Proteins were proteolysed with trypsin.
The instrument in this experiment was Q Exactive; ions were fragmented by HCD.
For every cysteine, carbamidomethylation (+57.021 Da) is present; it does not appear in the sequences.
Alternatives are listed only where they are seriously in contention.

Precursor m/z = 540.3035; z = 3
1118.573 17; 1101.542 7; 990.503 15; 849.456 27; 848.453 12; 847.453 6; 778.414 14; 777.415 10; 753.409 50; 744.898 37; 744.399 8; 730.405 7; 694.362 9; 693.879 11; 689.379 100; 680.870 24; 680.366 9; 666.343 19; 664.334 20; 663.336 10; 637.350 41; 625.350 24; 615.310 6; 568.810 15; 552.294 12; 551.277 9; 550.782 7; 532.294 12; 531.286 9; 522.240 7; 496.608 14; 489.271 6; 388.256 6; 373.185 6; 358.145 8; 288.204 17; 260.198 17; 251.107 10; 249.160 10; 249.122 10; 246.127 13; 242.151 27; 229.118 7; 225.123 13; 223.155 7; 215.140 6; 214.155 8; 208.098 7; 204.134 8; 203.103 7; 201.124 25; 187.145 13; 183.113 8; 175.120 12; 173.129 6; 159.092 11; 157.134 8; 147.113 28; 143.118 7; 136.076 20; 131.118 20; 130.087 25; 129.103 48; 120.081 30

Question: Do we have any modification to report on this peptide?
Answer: No.

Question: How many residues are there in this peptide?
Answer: The peptide is 13 residues long.

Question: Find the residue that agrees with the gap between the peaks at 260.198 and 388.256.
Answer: The gap is 128.058, which matches glutamine (Q), residue mass 128.059.

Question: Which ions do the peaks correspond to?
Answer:
  129.103 y1-H2O
  130.087 y1-NH3
  136.076 Imm-Y
  147.113 y1
  187.145 internal IT-CO
  214.155 a2
  215.140 internal IT
  225.123 b2-NH3
  242.151 b2
  260.198 y2
  373.185 internal TRD
  388.256 y3
  568.810 y9^2
  625.350 y10^2
  680.870 y11-NH3^2
  689.379 y11^2
  744.399 y12-H2O^2
  744.898 y12-NH3^2
  753.409 y12^2

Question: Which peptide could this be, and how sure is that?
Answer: IQQITRDYNVQIK
Assignment confidence: 99%
Runners-up: none found

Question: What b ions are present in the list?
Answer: b2.